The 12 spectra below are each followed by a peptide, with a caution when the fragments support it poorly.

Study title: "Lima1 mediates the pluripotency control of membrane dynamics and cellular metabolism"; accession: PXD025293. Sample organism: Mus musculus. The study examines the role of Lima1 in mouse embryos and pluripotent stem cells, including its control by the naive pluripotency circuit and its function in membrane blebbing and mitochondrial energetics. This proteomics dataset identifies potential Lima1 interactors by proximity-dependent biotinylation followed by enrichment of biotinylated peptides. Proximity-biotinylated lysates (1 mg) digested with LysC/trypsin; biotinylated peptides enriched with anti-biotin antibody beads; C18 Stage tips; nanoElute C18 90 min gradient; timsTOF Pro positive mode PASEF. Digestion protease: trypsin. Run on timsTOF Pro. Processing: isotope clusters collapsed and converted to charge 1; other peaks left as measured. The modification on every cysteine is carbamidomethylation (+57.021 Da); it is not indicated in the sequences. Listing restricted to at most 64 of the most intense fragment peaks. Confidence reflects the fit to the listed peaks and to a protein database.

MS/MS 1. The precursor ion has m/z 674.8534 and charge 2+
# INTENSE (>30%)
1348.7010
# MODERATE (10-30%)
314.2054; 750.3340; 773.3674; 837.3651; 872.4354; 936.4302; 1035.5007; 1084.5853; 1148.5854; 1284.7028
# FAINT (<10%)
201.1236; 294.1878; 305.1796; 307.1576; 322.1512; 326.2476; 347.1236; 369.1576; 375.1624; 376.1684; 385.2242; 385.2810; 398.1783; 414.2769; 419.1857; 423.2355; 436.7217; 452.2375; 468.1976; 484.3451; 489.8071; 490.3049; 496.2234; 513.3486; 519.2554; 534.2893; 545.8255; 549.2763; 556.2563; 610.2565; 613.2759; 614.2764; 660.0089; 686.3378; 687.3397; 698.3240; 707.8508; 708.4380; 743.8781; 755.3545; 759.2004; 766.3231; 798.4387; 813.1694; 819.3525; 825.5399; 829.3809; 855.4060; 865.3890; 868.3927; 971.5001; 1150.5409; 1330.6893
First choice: SILVVSHGAYM[+15.9949]R - almost certain
Measured neutral mass: 1347.692 Da
Ion assignments: 201.1236: b2, 314.2054: b3, 322.1512: y2, 419.1857: y7^2, 423.2355: int VVSH, 549.2763: y5-64, 556.2563: y4, 613.2759: y5, 686.3378: y6-64, 750.3340: y6, 773.3674: y7-64, 819.3525: y7-18, 837.3651: y7, 872.4354: y8-64, 936.4302: y8, 971.5001: y9-64, 1035.5007: y9, 1084.5853: y10-64, 1148.5854: y10, 1348.7010: precursor

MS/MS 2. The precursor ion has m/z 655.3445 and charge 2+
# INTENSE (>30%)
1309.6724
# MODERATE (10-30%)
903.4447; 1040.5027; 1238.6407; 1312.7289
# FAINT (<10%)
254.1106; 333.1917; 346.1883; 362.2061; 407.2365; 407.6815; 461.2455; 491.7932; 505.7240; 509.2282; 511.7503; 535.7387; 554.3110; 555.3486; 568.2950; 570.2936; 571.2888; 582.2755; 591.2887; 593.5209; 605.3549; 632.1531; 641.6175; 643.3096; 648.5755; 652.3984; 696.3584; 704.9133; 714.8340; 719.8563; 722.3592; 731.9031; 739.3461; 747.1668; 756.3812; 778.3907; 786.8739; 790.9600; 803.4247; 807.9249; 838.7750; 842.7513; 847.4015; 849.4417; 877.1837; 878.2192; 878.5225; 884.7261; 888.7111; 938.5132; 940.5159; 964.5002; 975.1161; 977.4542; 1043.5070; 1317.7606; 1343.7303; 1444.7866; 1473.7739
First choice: AVVHFASHQWK - almost certain
Measured neutral mass: 1308.674 Da
Ion assignments: 333.1917: y2, 407.2365: b4, 461.2455: y3, 511.7503: y8-18^2, 554.3110: b5, 570.2936: y9^2, 739.3461: y6-17, 756.3812: y6, 849.4417: b8, 903.4447: y7, 1040.5027: y8, 1238.6407: y10, 1309.6724: precursor

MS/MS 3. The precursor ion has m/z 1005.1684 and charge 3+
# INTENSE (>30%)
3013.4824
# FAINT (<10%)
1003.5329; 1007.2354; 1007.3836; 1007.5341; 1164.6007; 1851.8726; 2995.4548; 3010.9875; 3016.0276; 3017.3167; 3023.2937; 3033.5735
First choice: no peptide assigned
Measured neutral mass: 3012.483 Da

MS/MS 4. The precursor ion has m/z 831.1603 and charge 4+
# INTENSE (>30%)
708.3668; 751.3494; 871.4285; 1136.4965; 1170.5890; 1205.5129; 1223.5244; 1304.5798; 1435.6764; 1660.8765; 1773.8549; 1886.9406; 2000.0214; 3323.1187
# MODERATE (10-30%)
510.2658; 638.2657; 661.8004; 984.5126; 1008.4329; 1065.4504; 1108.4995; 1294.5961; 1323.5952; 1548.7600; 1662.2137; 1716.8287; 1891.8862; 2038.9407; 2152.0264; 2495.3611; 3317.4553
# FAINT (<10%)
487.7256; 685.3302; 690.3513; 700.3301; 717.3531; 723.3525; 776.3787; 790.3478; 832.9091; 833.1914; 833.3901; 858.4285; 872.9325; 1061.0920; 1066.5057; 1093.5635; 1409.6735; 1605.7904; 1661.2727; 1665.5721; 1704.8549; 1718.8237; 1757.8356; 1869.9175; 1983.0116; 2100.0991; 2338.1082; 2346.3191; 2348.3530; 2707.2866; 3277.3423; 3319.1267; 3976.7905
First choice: THFHDLPCGASVILGNN[+0.9840]GFIWIYPTPEHK - more likely than not; alternatively THFHDLPCGASVILGN[+0.9840]NGFIWIYPTPEHK - less likely
Same sequence; the site is what is uncertain.
Measured neutral mass: 3320.612 Da
Ion assignments, assuming the first: 510.2658: y4, 638.2657: b5, 661.8004: b12^2, 690.3513: y6-18, 708.3668: y6, 723.3525: a6, 751.3494: b6, 871.4285: y7, 984.5126: y8, 1008.4329: b8, 1065.4504: b9, 1093.5635: y19^2, 1108.4995: a10, 1136.4965: b10, 1170.5890: y9, 1205.5129: b11-18, 1223.5244: b11, 1304.5798: b12-18, 1435.6764: b13, 1548.7600: b14, 1605.7904: b15, 1716.8287: y14, 1773.8549: y15, 1869.9175: y16-17, 1886.9406: y16, 1891.8862: b18, 1983.0116: y17-17, 2000.0214: y17, 2038.9407: b19, 2152.0264: b20, 2338.1082: b21

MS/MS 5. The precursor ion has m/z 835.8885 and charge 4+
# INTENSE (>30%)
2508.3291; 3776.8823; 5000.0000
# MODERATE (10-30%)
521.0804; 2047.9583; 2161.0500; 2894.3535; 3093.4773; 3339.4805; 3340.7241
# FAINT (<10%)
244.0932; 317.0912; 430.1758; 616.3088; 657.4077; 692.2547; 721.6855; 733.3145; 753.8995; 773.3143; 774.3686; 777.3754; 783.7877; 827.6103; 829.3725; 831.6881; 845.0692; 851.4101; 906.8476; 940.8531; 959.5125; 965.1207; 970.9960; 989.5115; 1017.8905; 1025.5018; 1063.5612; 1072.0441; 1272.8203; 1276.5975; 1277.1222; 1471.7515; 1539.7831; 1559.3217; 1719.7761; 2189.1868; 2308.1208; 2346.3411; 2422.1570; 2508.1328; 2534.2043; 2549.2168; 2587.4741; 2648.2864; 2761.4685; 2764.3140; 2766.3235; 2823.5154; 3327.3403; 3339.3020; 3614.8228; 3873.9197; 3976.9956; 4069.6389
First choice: SCSIEDVQNFLSDCTIHDGVAGVHFIYTR - highly likely
Measured neutral mass: 3339.525 Da
Ion assignments: 317.0912: b3-18, 430.1758: b4-18, 692.2547: b6, 773.3143: b7-18, 965.1207: y25^3, 1063.5612: y9, 1471.7515: y13, 2047.9583: y18, 2161.0500: y19, 2308.1208: y20, 2422.1570: y21, 2764.3140: y24, 3093.4773: y27

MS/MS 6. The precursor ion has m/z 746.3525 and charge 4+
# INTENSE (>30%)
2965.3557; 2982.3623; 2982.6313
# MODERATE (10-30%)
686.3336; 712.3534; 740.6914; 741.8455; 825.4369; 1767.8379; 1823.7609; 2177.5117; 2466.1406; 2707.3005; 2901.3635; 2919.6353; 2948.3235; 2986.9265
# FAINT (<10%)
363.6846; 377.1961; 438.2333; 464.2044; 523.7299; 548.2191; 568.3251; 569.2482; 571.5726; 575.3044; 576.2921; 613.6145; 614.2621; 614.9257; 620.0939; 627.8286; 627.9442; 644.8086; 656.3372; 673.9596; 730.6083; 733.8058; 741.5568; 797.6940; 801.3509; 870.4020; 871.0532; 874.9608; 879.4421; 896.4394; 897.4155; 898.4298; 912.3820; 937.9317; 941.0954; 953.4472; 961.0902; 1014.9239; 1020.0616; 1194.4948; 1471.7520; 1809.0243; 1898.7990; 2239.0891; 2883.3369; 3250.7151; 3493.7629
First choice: QM[+15.9949]QIGSHEHFNSWNQGFIIHHYAGK - highly likely
Measured neutral mass: 2981.381 Da
Ion assignments: 438.2333: y4, 464.2044: b8^2, 523.7299: b9-18^2, 571.5726: b14^3, 575.3044: y5, 614.2621: b15^3, 712.3534: y6, 741.8455: precursor-18^4, 825.4369: y7, 912.3820: b15-17^2, 1194.4948: b10-17, 1823.7609: b15-17, 2466.1406: y21, 2707.3005: y23

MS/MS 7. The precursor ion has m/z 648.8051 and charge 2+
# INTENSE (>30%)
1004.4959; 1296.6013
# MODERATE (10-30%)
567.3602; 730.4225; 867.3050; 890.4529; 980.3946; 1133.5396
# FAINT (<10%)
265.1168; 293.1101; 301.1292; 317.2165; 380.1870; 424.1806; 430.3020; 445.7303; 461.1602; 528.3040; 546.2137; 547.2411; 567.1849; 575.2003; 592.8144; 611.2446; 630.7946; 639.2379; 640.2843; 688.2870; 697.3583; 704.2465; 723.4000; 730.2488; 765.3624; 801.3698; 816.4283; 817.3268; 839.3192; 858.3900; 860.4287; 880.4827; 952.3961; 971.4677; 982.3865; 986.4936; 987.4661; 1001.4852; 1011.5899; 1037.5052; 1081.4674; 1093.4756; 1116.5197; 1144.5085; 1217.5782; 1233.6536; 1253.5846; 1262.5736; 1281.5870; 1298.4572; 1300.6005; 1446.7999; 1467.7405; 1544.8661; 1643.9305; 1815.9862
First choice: YENCYHILGK - almost certain
Measured neutral mass: 1295.596 Da
Ion assignments: 265.1168: a2, 293.1101: b2, 301.1292: int YH, 317.2165: y3, 430.3020: y4, 445.7303: y7^2, 461.1602: int CYH, 547.2411: b8^2, 567.1849: b4, 567.3602: y5, 575.2003: int NCYH, 730.2488: b5, 730.4225: y6, 867.3050: b6, 890.4529: y7, 952.3961: a7, 980.3946: b7, 987.4661: y8-17, 1004.4959: y8, 1093.4756: b8, 1116.5197: y9-17, 1133.5396: y9, 1296.6013: precursor

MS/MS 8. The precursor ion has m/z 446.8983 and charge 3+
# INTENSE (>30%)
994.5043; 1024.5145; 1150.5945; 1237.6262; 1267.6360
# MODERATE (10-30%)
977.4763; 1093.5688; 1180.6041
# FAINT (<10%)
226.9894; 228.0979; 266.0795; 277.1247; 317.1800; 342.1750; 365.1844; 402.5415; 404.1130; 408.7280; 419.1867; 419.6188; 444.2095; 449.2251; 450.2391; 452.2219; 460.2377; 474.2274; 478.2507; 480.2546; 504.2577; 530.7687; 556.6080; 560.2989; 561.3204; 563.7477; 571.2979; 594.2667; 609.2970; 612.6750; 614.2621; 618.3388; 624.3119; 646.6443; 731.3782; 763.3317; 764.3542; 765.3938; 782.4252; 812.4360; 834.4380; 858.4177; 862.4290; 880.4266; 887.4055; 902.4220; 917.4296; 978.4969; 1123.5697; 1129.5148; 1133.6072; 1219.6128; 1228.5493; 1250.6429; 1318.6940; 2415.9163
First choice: TGRPEERAPES[-18.0106]K - less likely; alternatively TGRPE[-18.0106]ERAPESK - less likely; alternatively TGRPEE[-18.0106]RAPESK - less likely; alternatively TGRPEERAPE[-18.0106]SK - less likely
Same sequence; the site is what is uncertain.
Measured neutral mass: 1337.673 Da
Ion assignments, assuming the first: 342.1750: y9^3, 449.2251: b8^2, 880.4266: b8-17, 977.4763: b9-17, 994.5043: b9, 1024.5145: y9, 1123.5697: b10, 1180.6041: y10, 1219.6128: y11-18, 1237.6262: y11

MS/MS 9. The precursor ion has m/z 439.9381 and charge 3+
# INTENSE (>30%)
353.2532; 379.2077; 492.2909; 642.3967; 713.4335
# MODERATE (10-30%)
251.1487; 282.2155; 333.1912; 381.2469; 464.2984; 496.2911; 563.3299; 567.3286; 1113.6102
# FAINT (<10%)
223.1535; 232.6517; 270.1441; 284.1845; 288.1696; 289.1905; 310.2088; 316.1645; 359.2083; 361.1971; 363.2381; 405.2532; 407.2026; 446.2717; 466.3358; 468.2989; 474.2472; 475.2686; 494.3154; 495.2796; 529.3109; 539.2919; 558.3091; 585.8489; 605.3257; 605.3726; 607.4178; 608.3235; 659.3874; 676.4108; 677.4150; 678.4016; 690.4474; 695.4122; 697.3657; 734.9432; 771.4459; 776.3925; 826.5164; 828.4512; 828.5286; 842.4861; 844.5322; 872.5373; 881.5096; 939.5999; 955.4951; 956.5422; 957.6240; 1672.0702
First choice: LHQLLALT[-18.0106]LWK - highly likely
Measured neutral mass: 1316.792 Da
Ion assignments: 223.1535: a2, 251.1487: b2, 310.2088: int LT[-18.0106]L, 316.1645: y2-17, 333.1912: y2, 361.1971: b3-18, 379.2077: b3, 381.2469: int LALT[-18.0106], 405.2532: y7-17^2, 446.2717: y3, 464.2984: a4, 475.2686: b4-17, 492.2909: b4, 496.2911: int LT[-18.0106]LW, 529.3109: y4, 605.3726: b5, 642.3967: y5, 659.3874: b6-17, 676.4108: b6, 713.4335: y6, 826.5164: y7, 844.5322: a8, 872.5373: b8, 939.5999: y8

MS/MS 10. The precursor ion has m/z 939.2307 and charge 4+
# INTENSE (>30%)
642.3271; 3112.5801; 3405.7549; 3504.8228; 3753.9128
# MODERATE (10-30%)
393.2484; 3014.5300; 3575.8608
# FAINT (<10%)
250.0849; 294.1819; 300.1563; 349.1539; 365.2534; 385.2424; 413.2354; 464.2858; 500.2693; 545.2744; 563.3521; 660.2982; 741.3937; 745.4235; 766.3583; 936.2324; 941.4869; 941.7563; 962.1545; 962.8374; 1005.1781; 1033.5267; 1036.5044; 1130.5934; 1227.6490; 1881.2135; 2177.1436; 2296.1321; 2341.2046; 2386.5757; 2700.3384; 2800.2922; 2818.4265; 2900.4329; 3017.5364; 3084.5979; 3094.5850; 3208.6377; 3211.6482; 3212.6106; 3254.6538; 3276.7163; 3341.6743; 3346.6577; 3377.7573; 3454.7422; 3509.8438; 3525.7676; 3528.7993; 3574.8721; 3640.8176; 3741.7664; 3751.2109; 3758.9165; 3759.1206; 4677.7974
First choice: IDALSCLYVILCNHSPQVFHPHVQALVPPVVAC - highly likely
Measured neutral mass: 3752.894 Da
Ion assignments: 250.0849: y2, 294.1819: int VPP, 300.1563: b3, 349.1539: y3, 385.2424: a4, 393.2484: int VPPV, 413.2354: b4, 464.2858: int PPVVA, 500.2693: b5, 545.2744: y5, 642.3271: y6, 660.2982: b6, 741.3937: y7, 1005.1781: b26^3, 1130.5934: b10-18, 2900.4329: b25, 3084.5979: a27, 3094.5850: y27, 3112.5801: b27, 3254.6538: y28, 3341.6743: y29, 3377.7573: a30, 3405.7549: b30, 3454.7422: y30, 3504.8228: b31, 3525.7676: y31, 3575.8608: b32, 3640.8176: y32, 3753.9128: precursor

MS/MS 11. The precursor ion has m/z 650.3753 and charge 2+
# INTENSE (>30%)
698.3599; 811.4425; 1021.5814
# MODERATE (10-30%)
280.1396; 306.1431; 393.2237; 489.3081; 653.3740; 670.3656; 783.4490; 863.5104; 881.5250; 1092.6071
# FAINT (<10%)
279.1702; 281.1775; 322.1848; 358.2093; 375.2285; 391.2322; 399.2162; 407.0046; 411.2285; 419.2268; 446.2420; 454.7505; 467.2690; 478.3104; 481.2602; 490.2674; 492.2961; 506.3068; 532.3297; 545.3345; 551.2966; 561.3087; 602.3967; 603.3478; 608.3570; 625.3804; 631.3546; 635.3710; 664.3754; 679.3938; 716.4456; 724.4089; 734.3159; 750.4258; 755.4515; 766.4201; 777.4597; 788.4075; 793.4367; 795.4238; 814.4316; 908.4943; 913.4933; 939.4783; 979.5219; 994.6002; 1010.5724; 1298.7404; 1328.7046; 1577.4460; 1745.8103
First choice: not identified
Measured neutral mass: 1298.736 Da

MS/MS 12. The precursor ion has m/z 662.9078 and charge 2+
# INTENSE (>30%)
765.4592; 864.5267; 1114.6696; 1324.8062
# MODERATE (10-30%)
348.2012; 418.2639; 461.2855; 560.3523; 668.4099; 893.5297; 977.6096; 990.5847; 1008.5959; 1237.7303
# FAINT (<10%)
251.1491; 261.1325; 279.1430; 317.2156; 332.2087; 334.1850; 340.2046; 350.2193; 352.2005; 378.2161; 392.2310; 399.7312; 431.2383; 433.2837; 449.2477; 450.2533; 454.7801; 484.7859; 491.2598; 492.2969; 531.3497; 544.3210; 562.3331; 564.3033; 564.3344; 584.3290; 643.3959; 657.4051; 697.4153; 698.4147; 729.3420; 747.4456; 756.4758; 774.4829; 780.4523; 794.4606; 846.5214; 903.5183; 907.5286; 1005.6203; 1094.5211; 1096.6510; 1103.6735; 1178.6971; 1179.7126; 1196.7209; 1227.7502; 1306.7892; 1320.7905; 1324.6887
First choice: PIHIVPHITIGK - almost certain
Measured neutral mass: 1323.801 Da
Ion assignments: 251.1491: int IH, 317.2156: y3, 334.1850: int VPH, 348.2012: b3, 350.2193: int HIV, 418.2639: y4, 449.2477: int PHIT, 461.2855: b4, 531.3497: y5, 560.3523: b5, 562.3331: int PHITI, 657.4051: b6, 668.4099: y6, 747.4456: y7-18, 765.4592: y7, 794.4606: b7, 846.5214: y8-18, 864.5267: y8, 977.6096: y9, 990.5847: b9-18, 1008.5959: b9, 1096.6510: y10-18, 1103.6735: b10-18, 1114.6696: y10, 1178.6971: b11, 1227.7502: y11, 1324.8062: precursor